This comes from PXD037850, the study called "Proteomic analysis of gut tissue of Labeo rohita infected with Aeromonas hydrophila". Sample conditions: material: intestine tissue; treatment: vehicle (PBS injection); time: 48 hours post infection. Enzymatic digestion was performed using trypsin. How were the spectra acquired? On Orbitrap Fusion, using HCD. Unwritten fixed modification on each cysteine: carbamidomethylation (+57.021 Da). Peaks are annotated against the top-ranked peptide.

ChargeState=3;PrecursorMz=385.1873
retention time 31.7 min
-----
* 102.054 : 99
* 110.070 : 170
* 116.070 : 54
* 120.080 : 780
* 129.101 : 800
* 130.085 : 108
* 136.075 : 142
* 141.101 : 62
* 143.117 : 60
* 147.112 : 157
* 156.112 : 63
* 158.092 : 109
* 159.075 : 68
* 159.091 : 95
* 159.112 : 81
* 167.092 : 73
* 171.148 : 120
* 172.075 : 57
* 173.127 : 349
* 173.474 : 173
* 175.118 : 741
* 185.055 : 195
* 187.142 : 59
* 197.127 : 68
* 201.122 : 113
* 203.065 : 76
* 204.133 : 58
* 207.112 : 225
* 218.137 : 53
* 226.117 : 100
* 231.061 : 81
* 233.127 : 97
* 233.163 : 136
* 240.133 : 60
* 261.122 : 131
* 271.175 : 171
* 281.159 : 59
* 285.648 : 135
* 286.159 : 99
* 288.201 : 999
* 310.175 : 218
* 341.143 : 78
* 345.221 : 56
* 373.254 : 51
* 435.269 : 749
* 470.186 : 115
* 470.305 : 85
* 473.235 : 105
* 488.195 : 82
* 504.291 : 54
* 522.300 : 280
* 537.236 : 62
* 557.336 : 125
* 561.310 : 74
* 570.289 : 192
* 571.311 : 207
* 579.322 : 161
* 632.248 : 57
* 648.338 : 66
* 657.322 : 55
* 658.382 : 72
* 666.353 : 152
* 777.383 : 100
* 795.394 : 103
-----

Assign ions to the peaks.
- y2, 288.20
- immonium F, 120.08
- y3, 435.27
- y1, 175.12
- y4, 522.30
- y2-17, 271.18
- y5, 579.32
- y6, 666.35
- b4-18, 470.19
- y1-17, 158.09
- y7, 795.39
- y7-18, 777.38
- immonium E, 102.05
- b4, 488.20
- b2, 231.06
- b3-18, 341.14
- a2, 203.07
- y5-18, 561.31
- y6-18, 648.34
- y5-18^2+, 281.16
- b6, 632.25
- y4-18, 504.29
- y3^2+, 218.14

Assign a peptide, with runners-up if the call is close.
DDKESGSFIR (99%)

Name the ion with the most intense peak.
It is y2 at m/z 288.201: the last 2 residues (IR), charge 1+.